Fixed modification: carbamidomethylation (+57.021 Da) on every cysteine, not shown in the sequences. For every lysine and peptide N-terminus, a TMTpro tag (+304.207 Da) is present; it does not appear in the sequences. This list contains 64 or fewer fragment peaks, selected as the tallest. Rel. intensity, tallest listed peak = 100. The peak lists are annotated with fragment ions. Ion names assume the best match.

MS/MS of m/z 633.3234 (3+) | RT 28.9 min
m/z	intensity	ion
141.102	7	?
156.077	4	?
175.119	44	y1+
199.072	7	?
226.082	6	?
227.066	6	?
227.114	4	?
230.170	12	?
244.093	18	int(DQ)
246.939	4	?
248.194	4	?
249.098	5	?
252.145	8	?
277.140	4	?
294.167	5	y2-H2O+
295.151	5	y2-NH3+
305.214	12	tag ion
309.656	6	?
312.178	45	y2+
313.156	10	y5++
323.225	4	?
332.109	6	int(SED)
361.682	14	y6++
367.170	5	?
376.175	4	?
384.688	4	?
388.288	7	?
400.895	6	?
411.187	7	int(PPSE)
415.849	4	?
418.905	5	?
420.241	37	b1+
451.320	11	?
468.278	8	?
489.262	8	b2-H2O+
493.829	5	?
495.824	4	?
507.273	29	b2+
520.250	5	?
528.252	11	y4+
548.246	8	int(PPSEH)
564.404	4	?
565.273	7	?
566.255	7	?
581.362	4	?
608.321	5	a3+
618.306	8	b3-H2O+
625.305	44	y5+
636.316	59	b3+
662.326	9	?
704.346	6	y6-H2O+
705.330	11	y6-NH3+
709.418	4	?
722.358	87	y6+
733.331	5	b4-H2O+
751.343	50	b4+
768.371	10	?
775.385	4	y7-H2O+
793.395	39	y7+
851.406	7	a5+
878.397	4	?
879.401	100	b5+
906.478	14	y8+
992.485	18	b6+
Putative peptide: DSEDQLLAPPSEHR (0.99)
Mods: only the fixed ones
Chemical formula: C74[13C]7H129N21[15N]2O29
Mass error: -1.0 ppm
Explained intensity: 78%
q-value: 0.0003
Neutral mass: 1896.948 Da

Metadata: The biological material was derived from Rattus norvegicus. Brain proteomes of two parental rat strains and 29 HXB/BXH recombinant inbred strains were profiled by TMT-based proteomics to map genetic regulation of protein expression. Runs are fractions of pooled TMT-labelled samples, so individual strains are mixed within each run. Sample conditions: material: whole brain. The digesting enzyme was trypsin. The instrument was Orbitrap Fusion, and the fragmentation method was HCD.